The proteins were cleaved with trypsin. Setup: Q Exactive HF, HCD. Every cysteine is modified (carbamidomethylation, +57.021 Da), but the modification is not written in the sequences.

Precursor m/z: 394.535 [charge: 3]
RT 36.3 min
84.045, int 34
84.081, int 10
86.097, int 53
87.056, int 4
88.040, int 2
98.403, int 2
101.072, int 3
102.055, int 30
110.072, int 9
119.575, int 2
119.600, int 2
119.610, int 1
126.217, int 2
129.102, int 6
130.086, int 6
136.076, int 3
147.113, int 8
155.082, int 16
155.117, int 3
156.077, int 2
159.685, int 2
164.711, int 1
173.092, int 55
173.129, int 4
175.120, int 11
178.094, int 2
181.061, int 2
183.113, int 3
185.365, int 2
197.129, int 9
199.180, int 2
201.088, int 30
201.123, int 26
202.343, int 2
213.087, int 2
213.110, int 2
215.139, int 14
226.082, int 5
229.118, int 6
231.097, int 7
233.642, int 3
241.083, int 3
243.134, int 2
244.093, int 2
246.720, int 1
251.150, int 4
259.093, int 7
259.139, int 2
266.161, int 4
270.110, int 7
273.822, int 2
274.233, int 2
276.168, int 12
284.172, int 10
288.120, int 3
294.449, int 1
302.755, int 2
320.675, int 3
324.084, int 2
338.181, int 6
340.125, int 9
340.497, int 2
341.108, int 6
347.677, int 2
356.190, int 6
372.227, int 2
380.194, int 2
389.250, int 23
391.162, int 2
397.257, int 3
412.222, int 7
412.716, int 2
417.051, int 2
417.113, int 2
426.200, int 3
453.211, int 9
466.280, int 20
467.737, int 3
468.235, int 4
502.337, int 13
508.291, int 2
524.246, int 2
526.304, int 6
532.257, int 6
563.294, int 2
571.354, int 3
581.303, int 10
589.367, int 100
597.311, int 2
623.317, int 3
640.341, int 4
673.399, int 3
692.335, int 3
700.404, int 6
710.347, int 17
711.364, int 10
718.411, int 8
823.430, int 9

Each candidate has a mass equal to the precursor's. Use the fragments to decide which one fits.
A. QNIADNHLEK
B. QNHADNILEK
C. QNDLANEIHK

C. In terms of matched b and y ions, the counts are 5 for A, 1 for B and 7 for C.

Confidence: near certain, 99%
Ion assignments:
84.045  E-H2O immonium
84.081  K-NH3 immonium
86.097  L/I immonium
87.056  N immonium
88.040  D immonium
101.072  a1
102.055  E immonium
110.072  H immonium
129.102  y1-H2O
130.086  y1-NH3
147.113  y1
226.082  b2-NH3
266.161  y2-H2O
284.172  y2
320.675  y5++
340.125  b3-H2O
341.108  b3-NH3
347.677  y6-NH3++
356.190  y6++
397.257  y3
453.211  b4-H2O
508.291  y4-H2O
524.246  b5-H2O
526.304  y4
623.317  y5-NH3
640.341  y5
Looks chimeric with: AESLLTR/2 at m/z 395.23, with y1 175.120, b2 201.088, y2 276.168, b3 288.120, y3 389.250, y4 502.337, y5 589.367, y6 718.411